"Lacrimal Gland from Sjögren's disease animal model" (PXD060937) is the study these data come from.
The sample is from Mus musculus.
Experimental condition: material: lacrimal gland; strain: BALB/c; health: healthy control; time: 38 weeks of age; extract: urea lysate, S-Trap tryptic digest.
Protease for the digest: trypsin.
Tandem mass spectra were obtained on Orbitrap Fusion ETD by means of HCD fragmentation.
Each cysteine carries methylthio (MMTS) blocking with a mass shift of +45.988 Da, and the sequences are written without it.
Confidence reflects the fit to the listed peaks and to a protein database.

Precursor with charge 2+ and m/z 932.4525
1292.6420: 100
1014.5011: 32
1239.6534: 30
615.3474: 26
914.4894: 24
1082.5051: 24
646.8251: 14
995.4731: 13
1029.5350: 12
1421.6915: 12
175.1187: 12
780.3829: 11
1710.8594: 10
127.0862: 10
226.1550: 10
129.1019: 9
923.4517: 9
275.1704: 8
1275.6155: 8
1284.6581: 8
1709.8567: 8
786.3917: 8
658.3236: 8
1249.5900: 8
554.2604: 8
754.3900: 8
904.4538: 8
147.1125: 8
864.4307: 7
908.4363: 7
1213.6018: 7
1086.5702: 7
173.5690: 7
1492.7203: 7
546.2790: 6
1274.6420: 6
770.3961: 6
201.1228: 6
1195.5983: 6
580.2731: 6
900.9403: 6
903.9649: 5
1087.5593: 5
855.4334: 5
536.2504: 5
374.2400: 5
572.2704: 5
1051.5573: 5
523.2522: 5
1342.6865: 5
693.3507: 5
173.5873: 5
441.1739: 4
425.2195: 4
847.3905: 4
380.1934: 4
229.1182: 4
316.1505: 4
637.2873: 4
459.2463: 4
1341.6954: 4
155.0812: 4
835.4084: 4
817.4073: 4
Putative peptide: LGGGSAEPLSSQSFSFHR (99%)
Elemental formula: C81H122N24O27
Precursor mass error: -0.4 ppm
Share of listed intensity explained: 42%
Bond coverage: 13 of 17
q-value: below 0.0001
Taxon: Mus musculus
Neutral mass: 1862.890 Da
Peak assignments:
- 175.1187: y(1)
- 459.2463: y(3)
- 546.2790: y(4)
- 693.3507: y(5)
- 780.3829: y(6)
- 908.4363: y(7)
- 995.4731: y(8)
- 1082.5051: y(9)
- 1195.5983: y(10)
- 1292.6420: y(11)
- 646.8251: y(11)^2
- 1421.6915: y(12)
- 1492.7203: y(13)
- 847.3905: y(16)^2
- 572.2704: b(7)
- 1274.6420: y(11)-H2O
- 1275.6155: y(11)-NH3
- 425.2195: b(6)-H2O
- 554.2604: b(7)-H2O
- 923.4517: precursor-H2O^2
Likely co-fragmented peptide: LSDYFPKPYPNPEAAR [z=2] - b(2) 201.1228, b(3) 316.1505, y(7) 754.3900, y(9) 1014.5011, y(11) 1239.6534